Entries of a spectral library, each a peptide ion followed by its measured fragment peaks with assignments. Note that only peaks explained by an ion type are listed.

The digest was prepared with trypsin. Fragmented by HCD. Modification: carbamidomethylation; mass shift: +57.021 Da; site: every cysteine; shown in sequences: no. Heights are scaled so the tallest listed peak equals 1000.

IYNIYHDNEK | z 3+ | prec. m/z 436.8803
productMz:136.0761 intensity:1000 id:imm. Y;
productMz:805.3400 intensity:253 id:y6;
productMz:147.1135 intensity:204 id:y1;
productMz:642.2879 intensity:146 id:y5;
productMz:249.1602 intensity:144 id:a2;
productMz:505.2254 intensity:109 id:y4;
productMz:516.7474 intensity:86 id:y8++;
productMz:918.4354 intensity:72 id:y7;
productMz:598.2709 intensity:71 id:y9++;
productMz:277.1558 intensity:55 id:b2;
productMz:459.7257 intensity:53 id:y7++
Match confidence: 99%

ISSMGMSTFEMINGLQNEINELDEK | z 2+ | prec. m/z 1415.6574
productMz:747.3495 intensity:1000 id:y6;
productMz:1515.7196 intensity:885 id:y13;
productMz:633.3040 intensity:840 id:y5;
productMz:1401.6727 intensity:637 id:y12;
productMz:1628.8180 intensity:435 id:y14;
productMz:391.1865 intensity:411 id:y3;
productMz:1759.8593 intensity:408 id:y15;
productMz:1103.5084 intensity:383 id:y9;
productMz:860.4314 intensity:356 id:y7;
productMz:1231.5842 intensity:351 id:y10;
productMz:1498.6938 intensity:284 id:y13-NH3;
productMz:276.1547 intensity:281 id:y2;
productMz:1344.6559 intensity:242 id:y11;
productMz:504.2649 intensity:233 id:y4;
productMz:258.1446 intensity:222 id:y2-H2O
Match confidence: 99%

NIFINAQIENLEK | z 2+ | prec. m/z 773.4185
productMz:200.1396 intensity:1000 id:a2;
productMz:228.1349 intensity:517 id:b2;
productMz:1058.5540 intensity:486 id:y9;
productMz:375.2052 intensity:422 id:b3;
productMz:1318.7068 intensity:297 id:y11;
productMz:1171.6482 intensity:240 id:y10;
productMz:632.3224 intensity:188 id:y5;
productMz:944.4980 intensity:148 id:y8;
productMz:233.1661 intensity:145 id:int IF-CO;
productMz:873.4698 intensity:127 id:y7;
productMz:261.1587 intensity:120 id:int IF;
productMz:314.1479 intensity:120 id:int NAQ;
productMz:745.4114 intensity:108 id:y6;
productMz:427.2299 intensity:81 id:int INAQ;
productMz:503.2835 intensity:71 id:y4;
productMz:258.1450 intensity:65 id:y2-H2O;
productMz:856.4479 intensity:64 id:y7-NH3;
productMz:1041.5149 intensity:62 id:y9-NH3;
productMz:276.1542 intensity:51 id:y2;
productMz:486.2525 intensity:49 id:y4-NH3;
productMz:200.1040 intensity:46 id:int AQ;
productMz:299.1699 intensity:44 id:int INA
Match confidence: 99%

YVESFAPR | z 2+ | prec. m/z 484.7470
productMz:136.0760 intensity:1000 id:imm. Y;
productMz:235.1447 intensity:661 id:a2;
productMz:706.3545 intensity:570 id:y6;
productMz:577.3123 intensity:269 id:y5;
productMz:120.0805 intensity:146 id:imm. F;
productMz:255.1448 intensity:117 id:y2-NH3;
productMz:805.4295 intensity:114 id:y7;
productMz:263.1399 intensity:103 id:b2;
productMz:688.3463 intensity:82 id:y6-H2O;
productMz:175.1192 intensity:80 id:y1;
productMz:201.1245 intensity:79 id:int VE-CO;
productMz:272.1732 intensity:77 id:y2;
productMz:343.2108 intensity:62 id:y3;
productMz:229.1174 intensity:48 id:int VE;
productMz:102.0551 intensity:41 id:imm. E
Match confidence: 99%

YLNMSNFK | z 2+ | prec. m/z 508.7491
productMz:136.0759 intensity:1000 id:imm. Y;
productMz:120.0810 intensity:471 id:imm. F;
productMz:129.1025 intensity:450 id:y1-H2O;
productMz:249.1603 intensity:388 id:a2;
productMz:147.1131 intensity:297 id:y1;
productMz:740.3422 intensity:250 id:y6;
productMz:130.0864 intensity:193 id:y1-NH3;
productMz:495.2566 intensity:80 id:y4;
productMz:522.2389 intensity:77 id:b4;
productMz:277.1565 intensity:77 id:b2;
productMz:853.4286 intensity:72 id:y7;
productMz:391.1993 intensity:70 id:b3;
productMz:626.2993 intensity:67 id:y5;
productMz:408.2322 intensity:49 id:y3;
productMz:349.1527 intensity:45 id:int SNF;
productMz:294.1833 intensity:30 id:y2
Match confidence: 99%

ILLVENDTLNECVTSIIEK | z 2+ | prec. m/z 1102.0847
productMz:227.1761 intensity:1000 id:b2;
productMz:340.2610 intensity:624 id:b3;
productMz:199.1808 intensity:397 id:a2;
productMz:1192.5885 intensity:305 id:y10;
productMz:389.2418 intensity:297 id:y3;
productMz:1764.8485 intensity:266 id:y15;
productMz:690.4077 intensity:249 id:y6;
productMz:1635.7968 intensity:233 id:y14;
productMz:1305.6656 intensity:202 id:y11;
productMz:1406.7281 intensity:193 id:y12;
productMz:185.1652 intensity:183 id:int LV-CO;
productMz:589.3609 intensity:168 id:y5;
productMz:276.1557 intensity:160 id:y2;
productMz:949.5146 intensity:157 id:y8;
productMz:1078.5472 intensity:143 id:y9;
productMz:258.1462 intensity:139 id:y2-H2O;
productMz:342.2034 intensity:124 id:int LVE;
productMz:1521.7607 intensity:117 id:y13;
productMz:213.1605 intensity:106 id:int LV;
productMz:1863.9113 intensity:102 id:y16;
productMz:1747.8282 intensity:93 id:y15-NH3;
productMz:411.3328 intensity:93 id:a4;
productMz:439.3280 intensity:91 id:b4;
productMz:502.3264 intensity:86 id:y4;
productMz:229.1192 intensity:85 id:int VE;
productMz:455.2858 intensity:80 id:int LLVE;
productMz:789.4737 intensity:73 id:y7;
productMz:1618.7662 intensity:64 id:y14-NH3;
productMz:356.2207 intensity:59 id:int IIE;
productMz:1746.8276 intensity:56 id:y15-H2O;
productMz:326.2465 intensity:52 id:int LLV;
productMz:1174.5731 intensity:48 id:y10-H2O;
productMz:880.4796 intensity:46 id:b8-H2O;
productMz:243.1360 intensity:46 id:int IE;
productMz:1175.5476 intensity:44 id:y10-NH3;
productMz:458.1891 intensity:42 id:int VEND;
productMz:314.2103 intensity:40 id:int SII;
productMz:201.1245 intensity:40 id:int VT;
productMz:359.1184 intensity:37 id:int END;
productMz:1125.6179 intensity:32 id:b10;
productMz:568.3752 intensity:32 id:b5;
productMz:460.1691 intensity:30 id:int ENDT;
productMz:244.0923 intensity:27 id:int EN
Match confidence: 99%